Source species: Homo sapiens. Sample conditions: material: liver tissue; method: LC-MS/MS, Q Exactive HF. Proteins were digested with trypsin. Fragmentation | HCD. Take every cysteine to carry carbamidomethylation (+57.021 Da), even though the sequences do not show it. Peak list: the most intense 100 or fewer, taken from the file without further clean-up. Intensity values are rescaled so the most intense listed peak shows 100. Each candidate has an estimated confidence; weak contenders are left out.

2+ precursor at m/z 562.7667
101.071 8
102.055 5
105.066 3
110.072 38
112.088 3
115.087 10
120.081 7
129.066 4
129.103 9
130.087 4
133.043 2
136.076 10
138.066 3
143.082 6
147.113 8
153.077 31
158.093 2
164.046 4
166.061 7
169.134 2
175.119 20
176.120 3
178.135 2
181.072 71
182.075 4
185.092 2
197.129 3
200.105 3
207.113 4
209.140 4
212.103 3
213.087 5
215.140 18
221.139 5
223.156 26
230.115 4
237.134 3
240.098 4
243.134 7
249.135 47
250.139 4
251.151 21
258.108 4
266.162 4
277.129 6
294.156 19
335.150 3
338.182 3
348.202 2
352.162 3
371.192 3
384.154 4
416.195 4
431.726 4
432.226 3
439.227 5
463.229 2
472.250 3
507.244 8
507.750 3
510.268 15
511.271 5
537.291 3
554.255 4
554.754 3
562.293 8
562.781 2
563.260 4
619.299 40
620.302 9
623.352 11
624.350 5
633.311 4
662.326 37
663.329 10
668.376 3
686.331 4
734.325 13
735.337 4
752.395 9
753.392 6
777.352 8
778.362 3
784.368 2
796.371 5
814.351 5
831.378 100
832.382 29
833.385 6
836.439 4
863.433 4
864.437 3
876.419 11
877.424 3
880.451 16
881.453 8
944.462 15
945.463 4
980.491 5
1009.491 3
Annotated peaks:
- imm. H, 110.07
- imm. R-NH3, 112.09
- imm. C(cam), 133.04
- a1, 153.08
- y1-NH3, 158.09
- y1, 175.12
- b1, 181.07
- b1 isotope, 182.08
- int. PD-CO, 185.09
- int. PD, 213.09
- a2, 266.16
- b2, 294.16
- y2, 335.15
- int. PDGN, 384.15
- y7++, 416.20
- parent-NH3++, 554.26
- parent-NH3++ isotope, 554.75
- y5, 619.30
- y5 isotope, 620.30
- y6, 734.33
- y7-NH3, 814.35
- y7, 831.38
- y7 isotope, 832.38
- y7 2nd isotope, 833.39
- y8, 944.46
- y8 isotope, 945.46
Match: (carb)-HLPDGNICR (prob. 0.99)
PTMs: carbamylation on the N-terminus
Source protein: Serine hydrolase BPHL (BPHL, Q86WA6)
Measured neutral mass: 1123.519 Da
Residues the ladder does not order: G5-I7